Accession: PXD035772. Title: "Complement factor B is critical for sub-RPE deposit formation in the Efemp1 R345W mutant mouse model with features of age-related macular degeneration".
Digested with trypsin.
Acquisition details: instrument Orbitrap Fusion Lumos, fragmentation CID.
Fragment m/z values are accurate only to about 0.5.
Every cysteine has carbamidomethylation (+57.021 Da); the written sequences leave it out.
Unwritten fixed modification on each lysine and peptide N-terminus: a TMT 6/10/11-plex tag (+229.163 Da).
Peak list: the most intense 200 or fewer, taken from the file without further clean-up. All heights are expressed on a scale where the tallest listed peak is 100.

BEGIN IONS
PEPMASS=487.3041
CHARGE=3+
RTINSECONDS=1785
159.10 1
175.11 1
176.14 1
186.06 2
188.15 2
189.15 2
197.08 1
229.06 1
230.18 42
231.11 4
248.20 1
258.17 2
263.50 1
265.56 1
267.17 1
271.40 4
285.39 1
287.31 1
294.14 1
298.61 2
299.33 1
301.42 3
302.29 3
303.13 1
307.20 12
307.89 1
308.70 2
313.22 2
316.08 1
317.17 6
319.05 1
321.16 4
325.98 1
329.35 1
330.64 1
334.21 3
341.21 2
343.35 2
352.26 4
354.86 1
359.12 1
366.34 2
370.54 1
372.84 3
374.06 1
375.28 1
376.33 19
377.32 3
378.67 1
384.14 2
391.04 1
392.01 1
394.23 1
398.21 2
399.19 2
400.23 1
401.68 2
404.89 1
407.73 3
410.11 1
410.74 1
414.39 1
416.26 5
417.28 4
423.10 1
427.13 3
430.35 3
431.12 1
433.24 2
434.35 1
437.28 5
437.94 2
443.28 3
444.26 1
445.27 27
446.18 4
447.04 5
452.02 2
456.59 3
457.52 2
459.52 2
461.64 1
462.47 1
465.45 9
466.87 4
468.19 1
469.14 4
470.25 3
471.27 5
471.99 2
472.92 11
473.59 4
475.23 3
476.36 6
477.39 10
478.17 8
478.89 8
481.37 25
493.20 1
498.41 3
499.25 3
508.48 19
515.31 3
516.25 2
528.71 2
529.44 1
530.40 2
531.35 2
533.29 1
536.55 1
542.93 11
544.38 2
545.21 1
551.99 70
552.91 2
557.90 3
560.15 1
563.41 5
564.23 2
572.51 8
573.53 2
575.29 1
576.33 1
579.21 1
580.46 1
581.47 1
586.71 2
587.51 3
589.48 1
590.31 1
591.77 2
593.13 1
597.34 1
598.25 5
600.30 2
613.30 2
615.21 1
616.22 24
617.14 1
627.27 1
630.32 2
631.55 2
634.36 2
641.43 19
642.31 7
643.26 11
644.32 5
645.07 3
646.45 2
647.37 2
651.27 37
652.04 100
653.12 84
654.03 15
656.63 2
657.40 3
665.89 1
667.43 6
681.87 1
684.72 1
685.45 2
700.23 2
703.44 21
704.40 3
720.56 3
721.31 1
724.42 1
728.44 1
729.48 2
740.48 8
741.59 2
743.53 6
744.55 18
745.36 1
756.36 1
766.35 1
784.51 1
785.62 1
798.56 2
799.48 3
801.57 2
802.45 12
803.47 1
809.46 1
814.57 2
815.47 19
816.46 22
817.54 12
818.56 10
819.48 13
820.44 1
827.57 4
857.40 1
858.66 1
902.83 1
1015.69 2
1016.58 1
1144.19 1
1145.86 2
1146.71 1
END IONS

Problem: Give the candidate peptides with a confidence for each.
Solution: SQPVVSTRK [99%]

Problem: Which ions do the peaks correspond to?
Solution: b2 = 445.27; precursor-H2O³⁺ = 481.37; y4-NH3 = 703.44; y1 = 376.33; b4 = 641.43; y7²⁺ = 508.48; y5 = 819.48; y6³⁺ = 307.20; y5-NH3 = 802.45; b8²⁺ = 542.93; y8²⁺ = 572.51; b5 = 740.48; b4 isotope = 642.31; b6 = 827.57; b2 isotope = 446.18; y4-NH3 isotope = 704.40; y1 isotope = 377.32; y4 = 720.56; y7 = 1015.69; b5 isotope = 741.59; y5 isotope = 820.44; y5-NH3 isotope = 803.47; y7 isotope = 1016.58

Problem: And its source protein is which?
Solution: Protein FAM114A2 (Fam114a2, Q8VE88), residues 34 to 42.

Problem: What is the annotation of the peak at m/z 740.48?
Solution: The annotation at m/z 740.48 is b5, which stands for the first 5 residues (SQPVV), charge 1+.